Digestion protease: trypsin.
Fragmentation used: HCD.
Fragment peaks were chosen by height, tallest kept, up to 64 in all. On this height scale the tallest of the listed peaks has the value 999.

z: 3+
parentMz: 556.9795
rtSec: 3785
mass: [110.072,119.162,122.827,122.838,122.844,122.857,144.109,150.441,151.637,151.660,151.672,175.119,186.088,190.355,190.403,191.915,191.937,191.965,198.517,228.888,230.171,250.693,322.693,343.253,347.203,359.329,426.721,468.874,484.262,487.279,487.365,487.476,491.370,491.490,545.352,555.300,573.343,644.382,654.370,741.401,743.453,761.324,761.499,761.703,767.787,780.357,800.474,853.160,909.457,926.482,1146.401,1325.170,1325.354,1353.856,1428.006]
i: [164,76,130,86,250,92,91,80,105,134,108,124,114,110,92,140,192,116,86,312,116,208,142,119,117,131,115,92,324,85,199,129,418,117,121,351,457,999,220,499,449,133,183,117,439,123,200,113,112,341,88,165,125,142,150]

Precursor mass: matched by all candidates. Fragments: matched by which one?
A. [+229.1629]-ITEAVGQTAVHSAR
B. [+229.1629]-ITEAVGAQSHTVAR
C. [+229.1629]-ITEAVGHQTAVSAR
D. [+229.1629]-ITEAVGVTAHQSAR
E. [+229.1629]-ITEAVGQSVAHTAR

It's E: [+229.1629]-ITEAVGQSVAHTAR. The number of matched b and y ions is 8 for A, 7 for B, 7 for C, 7 for D and 12 for E.

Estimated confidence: almost certain, 99%
Peaks accounted for:
644.382	b4
741.401	y7
573.343	b3
743.453	b5
555.300	y5
926.482	y9
484.262	y4
654.370	y6
800.474	b6
110.072	imm(H)
175.119	y1
545.352	a3
343.253	b1
347.203	y3
230.171	cleaved tag
426.721	y8-17^2+
186.088	int(GQ)
909.457	y9-17